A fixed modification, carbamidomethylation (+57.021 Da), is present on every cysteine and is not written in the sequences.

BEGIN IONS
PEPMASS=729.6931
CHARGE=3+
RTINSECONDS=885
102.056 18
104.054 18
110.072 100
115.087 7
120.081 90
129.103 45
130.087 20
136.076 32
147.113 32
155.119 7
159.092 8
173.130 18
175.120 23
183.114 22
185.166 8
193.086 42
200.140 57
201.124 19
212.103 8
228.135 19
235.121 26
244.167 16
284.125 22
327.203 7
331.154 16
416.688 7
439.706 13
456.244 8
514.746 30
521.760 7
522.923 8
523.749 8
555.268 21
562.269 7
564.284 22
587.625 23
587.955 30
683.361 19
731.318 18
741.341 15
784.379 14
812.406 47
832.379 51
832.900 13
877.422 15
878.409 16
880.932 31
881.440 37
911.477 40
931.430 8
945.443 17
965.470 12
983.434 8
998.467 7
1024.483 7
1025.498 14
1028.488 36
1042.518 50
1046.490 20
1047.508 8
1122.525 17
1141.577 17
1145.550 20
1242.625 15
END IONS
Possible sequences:
#1 [+43.0058]-MRPSTDTITVMVENSHGLR	99%
Modifications: carbamylation on the N-terminus
Mass error: +0.1 ppm
Intensity explained: 41%
Bonds covered: 10 of 18
Stretches of unproven order: M1-R2, P3-D6, N14-L18
Peak identities:
110.07 → imm. H
1042.52 → y9
812.41 → y7
911.48 → y8
1028.49 → b9-H2O
514.75 → b9-H2O(2+)
175.12 → y1
564.28 → b10-H2O(2+)
1046.49 → b9
1145.55 → b10
683.36 → y6
102.06 → imm. E
731.32 → b6
104.05 → imm. M
945.44 → b8
1141.58 → y10
331.15 → b2
1242.63 → y11
1025.50 → y9-NH3
456.24 → y8(2+)
523.75 → b9(2+)
521.76 → y9(2+)
416.69 → b7(2+)
998.47 → b18-NH3(2+)
1024.48 → y9-H2O

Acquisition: The specimen is from Homo sapiens. The digestion used trypsin. Fragmentation type: HCD.